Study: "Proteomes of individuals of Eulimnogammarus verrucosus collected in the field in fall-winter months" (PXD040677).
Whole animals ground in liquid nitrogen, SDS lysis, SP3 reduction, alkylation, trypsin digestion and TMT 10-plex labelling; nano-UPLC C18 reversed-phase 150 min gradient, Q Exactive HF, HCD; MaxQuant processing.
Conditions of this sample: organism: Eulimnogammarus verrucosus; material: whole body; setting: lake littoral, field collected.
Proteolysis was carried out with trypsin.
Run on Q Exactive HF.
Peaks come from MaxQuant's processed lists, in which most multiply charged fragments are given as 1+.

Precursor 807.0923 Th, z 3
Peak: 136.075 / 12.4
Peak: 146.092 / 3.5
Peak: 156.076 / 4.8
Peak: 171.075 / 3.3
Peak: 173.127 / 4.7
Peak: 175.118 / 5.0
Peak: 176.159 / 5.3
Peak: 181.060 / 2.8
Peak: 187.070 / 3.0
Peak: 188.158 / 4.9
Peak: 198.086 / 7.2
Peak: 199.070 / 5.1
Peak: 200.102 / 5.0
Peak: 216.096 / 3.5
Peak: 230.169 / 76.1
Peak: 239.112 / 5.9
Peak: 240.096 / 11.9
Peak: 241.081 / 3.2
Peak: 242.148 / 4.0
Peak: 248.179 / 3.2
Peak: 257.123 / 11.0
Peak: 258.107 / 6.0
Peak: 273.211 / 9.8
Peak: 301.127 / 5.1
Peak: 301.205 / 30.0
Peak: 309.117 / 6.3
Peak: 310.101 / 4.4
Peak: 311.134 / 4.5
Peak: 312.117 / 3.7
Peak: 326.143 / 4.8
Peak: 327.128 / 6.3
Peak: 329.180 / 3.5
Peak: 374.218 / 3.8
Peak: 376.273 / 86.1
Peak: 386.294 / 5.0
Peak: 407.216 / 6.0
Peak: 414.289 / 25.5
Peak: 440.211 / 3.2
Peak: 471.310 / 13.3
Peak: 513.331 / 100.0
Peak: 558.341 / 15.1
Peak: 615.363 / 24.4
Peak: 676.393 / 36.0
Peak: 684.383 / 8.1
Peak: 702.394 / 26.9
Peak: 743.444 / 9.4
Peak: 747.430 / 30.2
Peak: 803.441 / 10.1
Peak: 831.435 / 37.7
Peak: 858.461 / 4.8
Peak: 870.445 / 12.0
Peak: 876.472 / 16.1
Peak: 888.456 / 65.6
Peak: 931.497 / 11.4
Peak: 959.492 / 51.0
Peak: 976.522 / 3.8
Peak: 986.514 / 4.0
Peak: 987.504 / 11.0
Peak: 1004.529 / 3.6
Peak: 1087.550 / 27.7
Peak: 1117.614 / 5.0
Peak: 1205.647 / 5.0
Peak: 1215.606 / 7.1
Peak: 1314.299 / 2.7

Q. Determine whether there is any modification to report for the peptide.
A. Yes - a TMT 6/10/11-plex tag on the N-terminus and a TMT 6/10/11-plex tag on K19.

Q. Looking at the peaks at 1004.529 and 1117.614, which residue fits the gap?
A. The separation is 113.085, consistent with leucine or isoleucine (L/I) at residue mass 113.084.

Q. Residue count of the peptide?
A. 19 residues long.

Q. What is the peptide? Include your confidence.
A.
* [TMT6plex]-AIGSGSEGAQQSLQEAYHK[TMT6plex] [99%]

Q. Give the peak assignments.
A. 136.075 [imm(Y)], 187.070 [internal EG], 198.086 [internal QS-H2O], 200.102 [internal AQ], 216.096 [internal QS], 230.169 [whole tag], 240.096 [internal QE-H2O], 242.148 [internal LQ], 257.123 [internal QQ], 258.107 [internal QE], 273.211 [a1], 301.127 [internal YH], 301.205 [b1], 329.180 [internal QSL], 374.218 [y4++], 376.273 [y1], 386.294 [a2], 414.289 [b2], 471.310 [b3], 513.331 [y2], 558.341 [b4], 615.363 [b5], 676.393 [y3], 684.383 [b6-H2O], 702.394 [b6], 747.430 [y4], 803.441 [a7], 831.435 [b7], 858.461 [y5-H2O], 870.445 [b8-H2O], 876.472 [y5], 888.456 [b8], 931.497 [a9], 959.492 [b9], 986.514 [y6-H2O], 987.504 [y6-NH3], 1004.529 [y6], 1087.550 [b10], 1117.614 [y7], 1215.606 [b11]